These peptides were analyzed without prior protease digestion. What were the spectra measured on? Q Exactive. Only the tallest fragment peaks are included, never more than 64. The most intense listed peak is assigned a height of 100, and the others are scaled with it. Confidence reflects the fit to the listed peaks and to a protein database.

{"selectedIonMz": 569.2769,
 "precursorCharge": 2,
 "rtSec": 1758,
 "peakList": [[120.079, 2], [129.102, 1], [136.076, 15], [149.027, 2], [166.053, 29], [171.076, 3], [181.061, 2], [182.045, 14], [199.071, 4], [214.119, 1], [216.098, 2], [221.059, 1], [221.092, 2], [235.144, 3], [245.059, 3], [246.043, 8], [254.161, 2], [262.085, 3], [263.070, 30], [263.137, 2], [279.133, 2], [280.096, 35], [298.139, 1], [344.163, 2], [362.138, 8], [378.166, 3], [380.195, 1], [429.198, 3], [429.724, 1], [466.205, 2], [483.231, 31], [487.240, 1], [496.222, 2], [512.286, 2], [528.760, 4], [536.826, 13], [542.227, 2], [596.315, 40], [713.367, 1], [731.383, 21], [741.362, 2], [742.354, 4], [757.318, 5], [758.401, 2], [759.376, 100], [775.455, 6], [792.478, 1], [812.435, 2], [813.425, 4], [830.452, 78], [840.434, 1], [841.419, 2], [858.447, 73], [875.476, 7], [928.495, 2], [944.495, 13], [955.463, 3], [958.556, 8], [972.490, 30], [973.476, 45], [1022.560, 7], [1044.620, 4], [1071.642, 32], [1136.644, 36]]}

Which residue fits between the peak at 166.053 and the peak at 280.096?
The match is asparagine (N): gap 114.043, residue mass 114.043.

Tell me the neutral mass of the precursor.
1136.539 Da, the result of (m/z minus 1.00728) times 2.

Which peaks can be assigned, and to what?
166.053 = y1 +M(ox), 280.096 = y2 +N, 542.227 = y4 +YV, 254.161 = b2 +RP, 483.231 = b4 +ND, 596.315 = b5 +I, 759.376 = b6 +Y, 380.195 = b6²⁺, 858.447 = b7 +V, 429.724 = b7²⁺, 972.490 = b8 +N, 216.098 = y2-CH4SO, 262.085 = y2-H2O, 263.070 = y2-NH3, 362.138 = y3-NH3, 466.205 = b4-NH3, 741.362 = b6-H2O, 742.354 = b6-NH3, 840.434 = b7-H2O, 841.419 = b7-NH3, 955.463 = b8-NH3, 731.383 = a6, 830.452 = a7, 944.495 = a8, 214.119 = int(VN), 235.144 = int(YV-CO), 263.137 = int(YV), 136.076 = immonium Y

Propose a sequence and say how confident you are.
RPNDIYVNM(ox) (prob. 0.99)

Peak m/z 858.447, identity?
You are looking at b7 at m/z 858.447, which corresponds to the first 7 residues (RPNDIYV), charge 1+.